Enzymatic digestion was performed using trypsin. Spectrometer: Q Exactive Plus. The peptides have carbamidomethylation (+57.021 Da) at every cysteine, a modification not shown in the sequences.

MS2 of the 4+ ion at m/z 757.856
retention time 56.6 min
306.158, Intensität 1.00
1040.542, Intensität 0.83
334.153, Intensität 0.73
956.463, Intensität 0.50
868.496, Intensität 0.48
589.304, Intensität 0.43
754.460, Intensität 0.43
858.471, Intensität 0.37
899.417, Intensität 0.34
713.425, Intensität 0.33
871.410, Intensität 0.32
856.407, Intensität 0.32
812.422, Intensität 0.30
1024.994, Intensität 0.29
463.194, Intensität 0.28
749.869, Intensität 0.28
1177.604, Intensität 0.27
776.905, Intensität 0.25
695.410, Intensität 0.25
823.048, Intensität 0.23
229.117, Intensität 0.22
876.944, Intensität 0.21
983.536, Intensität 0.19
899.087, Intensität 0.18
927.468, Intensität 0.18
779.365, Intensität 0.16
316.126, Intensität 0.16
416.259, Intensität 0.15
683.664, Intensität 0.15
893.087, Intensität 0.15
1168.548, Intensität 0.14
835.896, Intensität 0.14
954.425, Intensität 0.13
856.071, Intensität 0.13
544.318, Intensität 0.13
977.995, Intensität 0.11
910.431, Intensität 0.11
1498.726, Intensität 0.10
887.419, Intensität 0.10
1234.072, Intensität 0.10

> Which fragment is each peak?
306.158: a2+; 1040.542: y9+; 334.153: b2+; 956.463: y18++; 868.496: y7+; 589.304: y10++; 899.417: y25+++ isotope; 871.410: y16++; 856.407: y24+++ isotope; 1024.994: y19++; 463.194: b3+; 749.869: y13++; 1177.604: y10+; 823.048: y23+++; 229.117: int EV; 899.087: y25+++; 779.365: y22+++; 316.126: int WE; 416.259: y3+; 683.664: y19+++; 1168.548: y22++; 835.896: y15++; 856.071: y24+++; 544.318: y4+; 1498.726: y13+; 1234.072: y23++

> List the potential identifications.
1) FWEVMSAEHGIAGDGTYHGDNPLQLQR	99%

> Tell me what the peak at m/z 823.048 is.
The ion y23+++ gives the peak at m/z 823.048; it corresponds to the last 23 residues (MSAEHGIAGDGTYHGDNPLQLQR), charge 3+.

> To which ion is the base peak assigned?
Ion: a2+. m/z: 306.158. Corresponds to the first 2 residues (FW), charge 1+, minus CO.

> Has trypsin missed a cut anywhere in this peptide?
None were missed.

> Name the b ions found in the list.
b2 and b3.